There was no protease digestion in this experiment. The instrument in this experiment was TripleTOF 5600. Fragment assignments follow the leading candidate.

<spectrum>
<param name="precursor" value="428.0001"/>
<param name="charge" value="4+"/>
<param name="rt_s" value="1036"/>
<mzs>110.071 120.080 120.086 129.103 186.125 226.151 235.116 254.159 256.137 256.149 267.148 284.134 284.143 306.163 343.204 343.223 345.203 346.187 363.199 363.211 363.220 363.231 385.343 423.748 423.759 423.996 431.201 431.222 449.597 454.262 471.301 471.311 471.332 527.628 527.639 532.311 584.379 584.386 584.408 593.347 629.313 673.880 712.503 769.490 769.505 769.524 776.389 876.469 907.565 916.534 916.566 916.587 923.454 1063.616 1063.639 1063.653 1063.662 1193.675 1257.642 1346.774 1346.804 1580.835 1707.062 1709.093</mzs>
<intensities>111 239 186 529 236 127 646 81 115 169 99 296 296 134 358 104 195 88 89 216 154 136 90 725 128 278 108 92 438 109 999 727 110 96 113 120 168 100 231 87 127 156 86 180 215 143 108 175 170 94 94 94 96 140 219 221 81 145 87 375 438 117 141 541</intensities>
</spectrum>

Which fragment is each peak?
| m/z | ion |
|---|---|
| 110.071 | immonium H |
| 120.080 | immonium F |
| 129.103 | y1-H2O |
| 226.151 | b2 |
| 345.203 | b3-H2O |
| 346.187 | b3-NH3 |
| 363.211 | b3 |
| 423.748 | precursor-NH3 4+ |
| 423.996 | precursor-NH3 4+ isotope |
| 449.597 | y11 3+ |
| 471.301 | y4 |
| 527.628 | y13 3+ |
| 532.311 | y9 2+ |
| 584.386 | y5 |
| 629.313 | b5-NH3 |
| 673.880 | y11 2+ |
| 769.505 | y7 |
| 776.389 | b6-NH3 |
| 916.566 | y8 |
| 923.454 | b7-NH3 |
| 1063.639 | y9 |
| 1346.774 | y11 |

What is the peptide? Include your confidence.
KPHPWFFGKIPRAK (prob. 99%)

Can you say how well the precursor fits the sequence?
Error in ppm: -0.7 (calculated m/z 428.0004).